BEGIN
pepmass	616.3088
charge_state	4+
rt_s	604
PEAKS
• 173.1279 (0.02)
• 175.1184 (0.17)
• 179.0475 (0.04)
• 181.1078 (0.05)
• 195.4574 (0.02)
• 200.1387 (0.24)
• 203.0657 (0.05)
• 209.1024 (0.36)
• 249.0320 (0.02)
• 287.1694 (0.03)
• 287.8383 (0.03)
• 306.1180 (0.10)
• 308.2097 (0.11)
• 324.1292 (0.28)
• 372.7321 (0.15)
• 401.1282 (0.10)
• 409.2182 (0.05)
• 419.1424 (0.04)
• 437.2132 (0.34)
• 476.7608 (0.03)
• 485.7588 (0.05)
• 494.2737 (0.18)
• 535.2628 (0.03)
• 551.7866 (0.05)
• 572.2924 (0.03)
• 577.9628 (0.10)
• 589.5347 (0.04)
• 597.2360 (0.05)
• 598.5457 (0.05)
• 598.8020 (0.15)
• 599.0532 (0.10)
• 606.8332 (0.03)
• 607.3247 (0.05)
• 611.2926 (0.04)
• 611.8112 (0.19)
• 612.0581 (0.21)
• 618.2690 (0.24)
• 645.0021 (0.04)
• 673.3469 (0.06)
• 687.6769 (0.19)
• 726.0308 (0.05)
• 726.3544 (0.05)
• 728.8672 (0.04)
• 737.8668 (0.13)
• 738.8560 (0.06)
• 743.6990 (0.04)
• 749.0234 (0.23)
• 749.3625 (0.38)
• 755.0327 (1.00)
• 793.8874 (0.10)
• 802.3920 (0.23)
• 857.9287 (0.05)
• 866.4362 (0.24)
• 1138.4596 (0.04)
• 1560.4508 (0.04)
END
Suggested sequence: AKSDESIKEEDKDQDEKRRR
Chance of being right: 99%
Calculated mass: 2461.2157 Da; Mass error: -3.9 ppm; Explained intensity: 59%; Bonds covered: 14 of 19; From protein: DNA (cytosine-5)-methyltransferase 1 (DNMT1, P26358); Measured neutral mass: 2461.206 Da
Identified fragments:
m/z 175.1184: y1
m/z 200.1387: b2
m/z 203.0657: int SD
m/z 287.1694: b3
m/z 308.2097: y4++
m/z 372.7321: y5++
m/z 419.1424: int SDES
m/z 485.7588: y7-NH3++
m/z 494.2737: y7++
m/z 551.7866: y8++
m/z 577.9628: y13+++
m/z 598.5457: y19++++
m/z 606.8332: y9-H2O++
m/z 607.3247: y9-NH3++
m/z 611.8112: p-H2O++++
m/z 612.0581: p-NH3++++
m/z 618.2690: b6
m/z 673.3469: y10++
m/z 687.6769: y16+++
m/z 726.0308: y17+++
m/z 728.8672: y11-H2O++
m/z 737.8668: y11++
m/z 755.0327: y18+++
m/z 793.8874: y12-NH3++
m/z 802.3920: y12++
m/z 857.9287: y13-NH3++
m/z 866.4362: y13++

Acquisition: The sample under study is from Homo sapiens. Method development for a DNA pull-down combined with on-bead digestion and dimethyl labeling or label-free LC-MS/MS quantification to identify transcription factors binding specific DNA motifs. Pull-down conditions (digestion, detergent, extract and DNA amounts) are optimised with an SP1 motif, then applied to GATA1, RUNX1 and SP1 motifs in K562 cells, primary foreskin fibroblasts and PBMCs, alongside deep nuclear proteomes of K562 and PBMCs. Experimental condition: strain: K562; treatment: none (nuclear proteome); extract: nuclear extract, FASP digest; method: label-free, UPS2 spike-in. Protease used: trypsin. Fragmented by HCD.